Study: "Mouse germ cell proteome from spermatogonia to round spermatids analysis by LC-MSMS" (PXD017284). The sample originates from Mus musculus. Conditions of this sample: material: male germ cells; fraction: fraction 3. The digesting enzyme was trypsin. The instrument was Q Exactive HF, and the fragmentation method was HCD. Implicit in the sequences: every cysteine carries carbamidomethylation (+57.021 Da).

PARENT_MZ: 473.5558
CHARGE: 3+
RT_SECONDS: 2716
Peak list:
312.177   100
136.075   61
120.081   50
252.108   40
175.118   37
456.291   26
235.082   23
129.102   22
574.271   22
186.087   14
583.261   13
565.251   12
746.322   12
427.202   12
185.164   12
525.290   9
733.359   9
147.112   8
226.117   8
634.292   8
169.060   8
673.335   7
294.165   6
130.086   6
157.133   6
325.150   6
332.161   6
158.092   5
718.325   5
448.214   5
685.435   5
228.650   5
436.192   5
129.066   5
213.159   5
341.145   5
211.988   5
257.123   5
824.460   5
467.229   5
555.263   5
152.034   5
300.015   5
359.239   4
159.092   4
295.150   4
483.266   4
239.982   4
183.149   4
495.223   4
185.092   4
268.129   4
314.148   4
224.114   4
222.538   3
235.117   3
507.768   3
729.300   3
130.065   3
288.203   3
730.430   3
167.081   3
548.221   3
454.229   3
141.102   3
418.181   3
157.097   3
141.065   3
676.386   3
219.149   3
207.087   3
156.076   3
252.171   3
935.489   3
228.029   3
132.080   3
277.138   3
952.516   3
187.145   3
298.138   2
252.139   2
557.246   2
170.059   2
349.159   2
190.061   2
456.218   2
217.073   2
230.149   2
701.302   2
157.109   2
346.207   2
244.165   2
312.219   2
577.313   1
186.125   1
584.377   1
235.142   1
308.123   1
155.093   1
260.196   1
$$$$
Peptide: NHPSFYVFN[Deamidated]HR
Est. probability: 0.99
Mods: deamidation on N9
Theoretical neutral mass: 1417.6527 Da
Precursor error: -5.0 ppm
Explained intensity: 60%
Backbone bonds with an ion: 9 of 10
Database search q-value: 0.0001
Protein: ER membrane protein complex subunit 5 (Mmgt1, Q8K273)
Position in protein: 86-96
Order taken from the database: N1-H2
What each peak is:
* 120.081 = F immonium
* 136.075 = Y immonium
* 157.097 = internal PS-CO
* 157.109 = y1-H2O
* 158.092 = y1-NH3
* 167.081 = internal PS-H2O
* 175.118 = y1
* 185.092 = internal PS
* 224.114 = a2
* 235.082 = b2-NH3
* 235.117 = internal HP
* 252.108 = b2
* 294.165 = y2-H2O
* 295.150 = y2-NH3
* 312.177 = y2
* 314.148 = internal PSF-H2O
* 332.161 = internal PSF
* 349.159 = b3
* 418.181 = b4-H2O
* 427.202 = y3
* 436.192 = b4
* 495.223 = internal PSFY
* 555.263 = a5
* 557.246 = y4-NH3
* 565.251 = b5-H2O
* 574.271 = y4
* 583.261 = b5
* 673.335 = y5
* 718.325 = a6
* 729.300 = b6-NH3
* 746.322 = b6